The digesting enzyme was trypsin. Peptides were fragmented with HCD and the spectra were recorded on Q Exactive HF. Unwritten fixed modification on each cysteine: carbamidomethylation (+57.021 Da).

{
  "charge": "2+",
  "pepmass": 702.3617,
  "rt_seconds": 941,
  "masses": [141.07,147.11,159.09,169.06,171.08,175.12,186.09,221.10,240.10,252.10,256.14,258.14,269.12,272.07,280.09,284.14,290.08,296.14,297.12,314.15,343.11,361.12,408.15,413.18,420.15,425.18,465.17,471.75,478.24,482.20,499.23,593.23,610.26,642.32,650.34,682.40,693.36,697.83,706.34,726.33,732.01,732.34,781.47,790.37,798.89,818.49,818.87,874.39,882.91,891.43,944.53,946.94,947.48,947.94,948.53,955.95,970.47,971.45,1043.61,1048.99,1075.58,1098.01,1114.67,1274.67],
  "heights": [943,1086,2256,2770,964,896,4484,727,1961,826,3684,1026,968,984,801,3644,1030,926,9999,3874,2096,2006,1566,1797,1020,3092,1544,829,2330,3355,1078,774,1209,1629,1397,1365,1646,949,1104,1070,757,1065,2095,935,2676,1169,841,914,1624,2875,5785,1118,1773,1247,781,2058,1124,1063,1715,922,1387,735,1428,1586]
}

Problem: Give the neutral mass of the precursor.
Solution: 1402.709 Da, found by subtracting 1.00728 from the m/z and multiplying the difference by 2.

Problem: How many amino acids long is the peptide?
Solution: The peptide has 12 residues.

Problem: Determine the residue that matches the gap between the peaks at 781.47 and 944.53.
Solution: Observed difference: 163.06. Matching residue: tyrosine (Y). Residue mass: 163.06.

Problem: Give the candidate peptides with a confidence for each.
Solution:
- ECAVYVQRPGPK - 99%

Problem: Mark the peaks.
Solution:
147.11: y1
272.07: b2-H2O
290.08: b2
343.11: b3-H2O
361.12: b3
682.40: y6
781.47: y7
944.53: y8
1043.61: y9
1274.67: y11

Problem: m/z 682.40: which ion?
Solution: That peak, m/z 682.40, is y6: the last 6 residues (QRPGPK), charge 1+.

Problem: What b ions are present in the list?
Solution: b2 and b3.

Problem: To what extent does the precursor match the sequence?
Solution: The error is +4.4 ppm relative to the theoretical m/z of 702.3586.

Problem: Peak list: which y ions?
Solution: y1, y6, y7, y8, y9 and y11.